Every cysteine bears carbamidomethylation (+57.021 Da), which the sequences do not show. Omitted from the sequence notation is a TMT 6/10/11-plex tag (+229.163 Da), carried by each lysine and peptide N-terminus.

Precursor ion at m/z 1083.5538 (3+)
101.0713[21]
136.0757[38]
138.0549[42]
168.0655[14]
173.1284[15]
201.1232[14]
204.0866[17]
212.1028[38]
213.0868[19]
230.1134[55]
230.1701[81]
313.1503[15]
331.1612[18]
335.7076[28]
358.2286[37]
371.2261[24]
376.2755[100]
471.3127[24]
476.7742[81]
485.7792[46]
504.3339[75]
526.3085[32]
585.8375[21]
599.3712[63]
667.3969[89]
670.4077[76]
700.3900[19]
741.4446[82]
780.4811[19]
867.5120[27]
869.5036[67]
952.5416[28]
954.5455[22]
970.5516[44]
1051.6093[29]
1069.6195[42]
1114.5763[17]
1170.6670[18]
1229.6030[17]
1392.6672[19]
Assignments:
* 376.2755 = y1
* 504.3339 = y2
* 667.3969 = y3
* 780.4811 = y4
* 867.5120 = y5
* 954.5455 = y6
* 1114.5763 = y7
* 1229.6030 = y8
* 1392.6672 = y9
* 358.2286 = b1
* 471.3127 = b2
* 599.3712 = b3
* 670.4077 = b4
* 741.4446 = b5
* 869.5036 = b6
* 970.5516 = b7
* 1069.6195 = b8
* 1170.6670 = b9
* 952.5416 = b7-H2O
* 1051.6093 = b8-H2O
* 173.1284 = internal-TV-CO
* 201.1232 = internal-TV
* 212.1028 = internal-QT-H2O
* 230.1134 = internal-QT
* 313.1503 = internal-TQT-H2O
* 331.1612 = internal-TQT
* 101.0713 = Imm-Q
* 136.0757 = Imm-Y
* 230.1701 = cleaved tag
Rank 1: QLQAAQTVTQTSADAIYDCSSLYQK (confident)
Chemical formula: C134[13C]8H228N34[15N]2O48S
Theoretical neutral mass: 3247.6437 Da
Mass error: -1.3 ppm
Matched intensity: 78%
Bonds covered: 18 of 24
Protein: Angiopoietin-related protein 7 (ANGPTL7, O43827)
Location: 113-137
Species: Homo sapiens
Cleavage: one end was not made by the enzyme
Stretches of unproven order: Q10-I16

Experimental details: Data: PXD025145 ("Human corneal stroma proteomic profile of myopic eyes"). The sample analysed here came from Homo sapiens. The enzyme used for digestion was trypsin. Measured on Q Exactive (HCD).